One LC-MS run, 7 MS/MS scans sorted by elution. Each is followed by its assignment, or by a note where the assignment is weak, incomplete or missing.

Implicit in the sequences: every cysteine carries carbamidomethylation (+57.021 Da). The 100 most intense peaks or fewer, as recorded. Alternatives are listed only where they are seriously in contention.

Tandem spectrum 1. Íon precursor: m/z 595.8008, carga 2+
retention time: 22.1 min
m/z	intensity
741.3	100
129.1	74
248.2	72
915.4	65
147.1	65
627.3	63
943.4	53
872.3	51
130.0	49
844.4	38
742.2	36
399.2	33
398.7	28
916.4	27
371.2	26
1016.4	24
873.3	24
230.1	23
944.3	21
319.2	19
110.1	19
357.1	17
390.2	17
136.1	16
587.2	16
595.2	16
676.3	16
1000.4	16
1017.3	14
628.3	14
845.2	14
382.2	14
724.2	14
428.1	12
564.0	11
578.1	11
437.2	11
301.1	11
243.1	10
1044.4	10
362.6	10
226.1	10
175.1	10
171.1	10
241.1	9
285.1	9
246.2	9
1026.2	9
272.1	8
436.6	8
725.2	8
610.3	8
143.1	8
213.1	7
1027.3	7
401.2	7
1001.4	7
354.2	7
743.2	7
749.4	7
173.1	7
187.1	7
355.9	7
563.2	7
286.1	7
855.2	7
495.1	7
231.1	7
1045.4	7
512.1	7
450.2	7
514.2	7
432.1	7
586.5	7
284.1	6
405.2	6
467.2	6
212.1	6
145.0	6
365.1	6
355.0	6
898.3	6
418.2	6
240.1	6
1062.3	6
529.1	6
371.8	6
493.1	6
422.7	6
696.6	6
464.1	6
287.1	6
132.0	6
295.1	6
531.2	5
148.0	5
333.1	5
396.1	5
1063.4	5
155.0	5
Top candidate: NQRLDNMATK - 99%
Mods: none
Intensity explained: 50%
Neutral mass: 1189.587 Da
Interpreted peaks: b6+ (741.3), y1-H2O+ (129.1), y2+ (248.2), y1+ (147.1), b5+ (627.3), b8+ (943.4), b7+ (872.3), b6+ isotope (742.2), b3+ (399.2), a3+ (371.2), a9+ (1016.4), b7+ isotope (873.3), y2-H2O+ (230.1), b8+ isotope (944.3), y3+ (319.2), b5+ isotope (628.3), b3-NH3+ (382.2), b6-NH3+ (724.2), y3-H2O+ (301.1), b2+ (243.1), b9+ (1044.4), b2-NH3+ (226.1), b6-NH3+ isotope (725.2), b5-NH3+ (610.3), b9+ isotope (1045.4), y4+ (450.2)

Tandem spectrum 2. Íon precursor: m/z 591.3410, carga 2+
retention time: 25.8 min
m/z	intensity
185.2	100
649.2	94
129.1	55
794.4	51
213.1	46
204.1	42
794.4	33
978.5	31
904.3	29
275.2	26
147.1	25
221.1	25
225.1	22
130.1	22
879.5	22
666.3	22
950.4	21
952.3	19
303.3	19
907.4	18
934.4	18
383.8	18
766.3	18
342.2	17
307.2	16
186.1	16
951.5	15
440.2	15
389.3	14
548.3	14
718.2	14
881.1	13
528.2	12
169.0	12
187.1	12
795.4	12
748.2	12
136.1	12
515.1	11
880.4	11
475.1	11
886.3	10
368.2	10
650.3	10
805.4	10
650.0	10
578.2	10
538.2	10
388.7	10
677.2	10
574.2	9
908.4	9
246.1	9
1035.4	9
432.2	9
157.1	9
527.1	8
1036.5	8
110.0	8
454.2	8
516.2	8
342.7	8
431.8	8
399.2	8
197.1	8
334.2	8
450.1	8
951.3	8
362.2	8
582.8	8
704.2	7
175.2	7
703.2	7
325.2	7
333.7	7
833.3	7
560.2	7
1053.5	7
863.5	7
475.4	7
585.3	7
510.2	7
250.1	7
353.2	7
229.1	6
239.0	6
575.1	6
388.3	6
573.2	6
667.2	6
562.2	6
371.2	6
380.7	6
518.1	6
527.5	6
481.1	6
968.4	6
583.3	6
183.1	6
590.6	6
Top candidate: PNRVAQQLAGK - 99%
Mods: none
Intensity explained: 25%
Neutral mass: 1180.667 Da
Interpreted peaks: y1-H2O+ (129.1), b7+ (794.4), y2+ (204.1), b9+ (978.5), y3+ (275.2), y1+ (147.1), a8+ (879.5), b6+ (666.3), b8+ (907.4), b7+ isotope (795.4), b3+ (368.2), b5+ (538.2), b8+ isotope (908.4), y5+ (516.2), y4+ (388.3), b6+ isotope (667.2), y4-NH3+ (371.2)

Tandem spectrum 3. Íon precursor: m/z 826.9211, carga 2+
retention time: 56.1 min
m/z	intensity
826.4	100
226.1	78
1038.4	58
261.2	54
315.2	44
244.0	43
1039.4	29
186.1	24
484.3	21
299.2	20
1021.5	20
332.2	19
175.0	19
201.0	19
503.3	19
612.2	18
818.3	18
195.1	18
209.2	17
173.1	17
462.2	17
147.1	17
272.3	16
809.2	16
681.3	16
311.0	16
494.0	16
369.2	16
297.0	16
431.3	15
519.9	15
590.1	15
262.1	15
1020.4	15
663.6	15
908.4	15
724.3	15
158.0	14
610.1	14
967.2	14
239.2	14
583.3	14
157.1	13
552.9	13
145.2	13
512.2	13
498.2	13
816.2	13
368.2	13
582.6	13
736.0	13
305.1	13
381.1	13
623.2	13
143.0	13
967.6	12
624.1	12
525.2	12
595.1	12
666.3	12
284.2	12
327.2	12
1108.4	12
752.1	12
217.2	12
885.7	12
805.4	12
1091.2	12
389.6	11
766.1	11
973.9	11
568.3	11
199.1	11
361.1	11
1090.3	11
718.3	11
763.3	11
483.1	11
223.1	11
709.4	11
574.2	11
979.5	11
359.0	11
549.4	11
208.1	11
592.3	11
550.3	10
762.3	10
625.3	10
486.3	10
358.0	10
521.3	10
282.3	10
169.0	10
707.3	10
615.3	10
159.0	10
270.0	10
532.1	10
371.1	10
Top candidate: [+43.0058]-TVNAGHETNALAVANK - 90%
Mods: carbamylation on the N-terminus
Intensity explained: 25%
Neutral mass: 1651.828 Da
Interpreted peaks: b2-H2O+ (226.1), b10+ (1038.4), y2+ (261.2), y3-NH3+ (315.2), b2+ (244.0), b10+ isotope (1039.4), y3+ (332.2), y1+ (147.1), y4+ (431.3), b10-H2O+ (1020.4), a7+ (724.3), b1+ (145.2), b5+ (486.3), y6+ (615.3)

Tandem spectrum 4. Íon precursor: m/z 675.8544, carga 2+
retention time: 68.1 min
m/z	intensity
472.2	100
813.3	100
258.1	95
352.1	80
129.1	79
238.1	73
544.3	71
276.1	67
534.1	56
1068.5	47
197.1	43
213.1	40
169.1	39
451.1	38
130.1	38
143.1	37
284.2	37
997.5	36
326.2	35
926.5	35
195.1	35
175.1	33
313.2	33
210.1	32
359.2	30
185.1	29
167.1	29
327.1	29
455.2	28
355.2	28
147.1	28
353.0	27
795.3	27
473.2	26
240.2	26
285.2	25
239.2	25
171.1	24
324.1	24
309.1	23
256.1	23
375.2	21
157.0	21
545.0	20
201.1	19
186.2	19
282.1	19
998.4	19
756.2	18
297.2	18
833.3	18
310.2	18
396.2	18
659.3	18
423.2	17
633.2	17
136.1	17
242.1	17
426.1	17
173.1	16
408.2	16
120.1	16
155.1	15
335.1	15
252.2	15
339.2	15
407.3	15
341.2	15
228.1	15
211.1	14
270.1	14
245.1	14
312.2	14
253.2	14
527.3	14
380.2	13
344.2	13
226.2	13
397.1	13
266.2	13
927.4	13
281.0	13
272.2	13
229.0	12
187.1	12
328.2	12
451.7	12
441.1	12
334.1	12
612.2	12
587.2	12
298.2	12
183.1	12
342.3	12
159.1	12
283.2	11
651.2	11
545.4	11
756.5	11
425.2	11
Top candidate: [+43.0058]-GHNVTVIDPVEK - 70%
Neutral mass: 1349.694 Da
Interpreted peaks: y4+ (472.2), b3+ (352.1), y1-H2O+ (129.1), b2+ (238.1), y2+ (276.1), b5-H2O+ (534.1), b4+ (451.1), b6++ (326.2), a2+ (210.1), y1+ (147.1), b3+ isotope (353.0), y4+ isotope (473.2), a3+ (324.1), y3+ (375.2), a4+ (423.2), b6-H2O+ (633.2), b3-NH3+ (335.1), b3-H2O+ (334.1), y5+ (587.2), b6+ (651.2)

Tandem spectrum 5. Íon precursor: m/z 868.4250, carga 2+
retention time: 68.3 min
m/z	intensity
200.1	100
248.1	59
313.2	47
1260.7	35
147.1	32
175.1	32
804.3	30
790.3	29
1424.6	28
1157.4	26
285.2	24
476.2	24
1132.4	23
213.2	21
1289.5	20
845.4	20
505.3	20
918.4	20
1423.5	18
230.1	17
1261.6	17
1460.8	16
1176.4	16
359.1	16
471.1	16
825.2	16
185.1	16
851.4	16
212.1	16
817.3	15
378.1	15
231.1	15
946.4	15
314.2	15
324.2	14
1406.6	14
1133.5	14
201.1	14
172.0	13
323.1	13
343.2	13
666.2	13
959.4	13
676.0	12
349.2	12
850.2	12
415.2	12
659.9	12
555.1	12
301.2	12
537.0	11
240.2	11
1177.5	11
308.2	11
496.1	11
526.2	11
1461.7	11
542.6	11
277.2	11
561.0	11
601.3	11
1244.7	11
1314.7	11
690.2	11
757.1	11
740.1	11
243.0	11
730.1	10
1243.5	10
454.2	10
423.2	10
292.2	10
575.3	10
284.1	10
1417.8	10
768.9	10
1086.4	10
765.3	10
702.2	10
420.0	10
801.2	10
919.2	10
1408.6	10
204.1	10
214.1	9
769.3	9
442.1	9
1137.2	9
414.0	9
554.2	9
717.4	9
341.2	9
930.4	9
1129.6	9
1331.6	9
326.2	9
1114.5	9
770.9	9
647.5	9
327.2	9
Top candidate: [+43.0058]-GVIYQGREPNMAETK - 90%
Mods: carbamylation on the N-terminus
Intensity explained: 33%
Neutral mass: 1734.835 Da
Interpreted peaks: b2+ (200.1), y2+ (248.1), b3+ (313.2), y11+ (1260.7), y1+ (147.1), y7+ (790.3), b10+ (1157.4), a3+ (285.2), b4+ (476.2), y10+ (1132.4), y12+ (1423.5), y11+ isotope (1261.6), b8+ (946.4), y12-NH3+ (1406.6), y10+ isotope (1133.5), a2+ (172.0), y13++ (768.9), y10-H2O+ (1114.5)

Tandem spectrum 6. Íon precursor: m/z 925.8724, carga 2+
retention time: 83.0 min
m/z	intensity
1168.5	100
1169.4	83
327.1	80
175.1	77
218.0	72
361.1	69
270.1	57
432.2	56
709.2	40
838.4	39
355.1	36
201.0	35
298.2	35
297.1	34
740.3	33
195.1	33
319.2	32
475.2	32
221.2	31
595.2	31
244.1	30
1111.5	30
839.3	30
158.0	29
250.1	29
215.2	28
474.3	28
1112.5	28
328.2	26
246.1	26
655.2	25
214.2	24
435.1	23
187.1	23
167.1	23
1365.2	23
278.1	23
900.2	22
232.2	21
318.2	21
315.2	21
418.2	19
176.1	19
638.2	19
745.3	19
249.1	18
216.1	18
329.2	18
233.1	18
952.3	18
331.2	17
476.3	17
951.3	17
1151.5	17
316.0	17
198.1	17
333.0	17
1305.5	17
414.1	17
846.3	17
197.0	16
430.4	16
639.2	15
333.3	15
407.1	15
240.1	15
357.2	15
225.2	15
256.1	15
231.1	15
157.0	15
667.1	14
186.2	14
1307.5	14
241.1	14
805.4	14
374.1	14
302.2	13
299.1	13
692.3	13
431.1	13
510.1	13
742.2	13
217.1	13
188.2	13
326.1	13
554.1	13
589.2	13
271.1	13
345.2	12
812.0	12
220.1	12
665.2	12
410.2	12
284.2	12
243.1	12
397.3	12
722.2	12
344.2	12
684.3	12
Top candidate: CGCGQ[-17.0265]HGCIENYLSGR - 60%
Neutral mass: 1849.730 Da
Interpreted peaks: y10+ (1168.5), y10+ isotope (1169.4), y1+ (175.1), b2+ (218.0), y4+ (432.2), y6+ (709.2), y7+ (838.4), b7+ (740.3), y3+ (319.2), y5+ (595.2), y9+ (1111.5), y1-NH3+ (158.0), a6+ (655.2), b4+ (435.1), b8+ (900.2), y2+ (232.2), y10-NH3+ (1151.5), y11+ (1305.5), a4+ (407.1), y1-H2O+ (157.0), y3-NH3+ (302.2), y6-NH3+ (692.3), b6-H2O+ (665.2), b7-H2O+ (722.2)

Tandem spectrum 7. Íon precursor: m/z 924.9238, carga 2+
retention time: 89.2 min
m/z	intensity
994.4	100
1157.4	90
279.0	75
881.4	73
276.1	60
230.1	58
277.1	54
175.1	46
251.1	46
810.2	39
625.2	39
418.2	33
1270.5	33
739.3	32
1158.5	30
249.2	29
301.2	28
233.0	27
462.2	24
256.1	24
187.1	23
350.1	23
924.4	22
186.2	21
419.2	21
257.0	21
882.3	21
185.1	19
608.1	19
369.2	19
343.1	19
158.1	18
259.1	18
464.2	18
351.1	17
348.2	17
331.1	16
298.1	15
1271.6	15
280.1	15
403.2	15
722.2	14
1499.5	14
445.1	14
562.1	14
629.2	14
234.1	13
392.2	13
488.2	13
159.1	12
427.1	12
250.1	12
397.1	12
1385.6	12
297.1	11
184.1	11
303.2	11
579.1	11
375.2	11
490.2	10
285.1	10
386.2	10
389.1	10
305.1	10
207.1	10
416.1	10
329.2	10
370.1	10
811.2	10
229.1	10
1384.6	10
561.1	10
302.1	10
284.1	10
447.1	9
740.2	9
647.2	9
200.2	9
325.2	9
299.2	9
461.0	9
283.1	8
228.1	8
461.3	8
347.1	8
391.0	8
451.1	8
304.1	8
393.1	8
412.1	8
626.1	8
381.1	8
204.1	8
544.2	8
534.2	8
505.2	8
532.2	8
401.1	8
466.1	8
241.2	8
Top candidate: YDANN[+0.9840]IYLAANYGETR - 80%; alternatively YDAN[+0.9840]NIYLAANYGETR - 5%
The fragments leave the site open.
Neutral mass: 1847.833 Da
Interpreted peaks under the best match: y9+ (994.4), y10+ (1157.4), b2+ (279.0), y8+ (881.4), y2+ (276.1), y1+ (175.1), a2+ (251.1), y7+ (810.2), y5+ (625.2), y11+ (1270.5), y6+ (739.3), y10+ isotope (1158.5), y4+ (462.2), b3+ (350.1), y8+ isotope (882.3), y1-NH3+ (158.1), y2-NH3+ (259.1), b4+ (464.2), y11+ isotope (1271.6), y6-NH3+ (722.2), y13+ (1499.5), y4-NH3+ (445.1), b5-NH3+ (562.1), y12+ (1385.6), b5+ (579.1), y7+ isotope (811.2), b5-H2O+ (561.1), b4-NH3+ (447.1), y6+ isotope (740.2), y5+ isotope (626.1)

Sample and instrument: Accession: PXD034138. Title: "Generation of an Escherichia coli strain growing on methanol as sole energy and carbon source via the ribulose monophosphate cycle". The biological material was derived from Escherichia coli. The study compares the proteome of an ancestral methanol-dependent Escherichia coli strain (BW25113 ΔfrmA ΔtpiA expressing mdh, hps and phi) grown on methanol plus pyruvate with that of an evolved synthetic methylotroph grown on methanol alone. Five biological replicate cultures per strain were harvested at mid-exponential phase and analysed by label-free proteomics. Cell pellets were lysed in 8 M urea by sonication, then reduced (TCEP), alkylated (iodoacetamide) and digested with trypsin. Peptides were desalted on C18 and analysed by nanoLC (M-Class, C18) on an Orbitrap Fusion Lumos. Conditions of this sample: material: cells. The peptides come from proteins digested with trypsin. Measurements were performed with Orbitrap Fusion Lumos as the instrument. Low-resolution MS/MS; allow 0.5 m/z on fragment masses.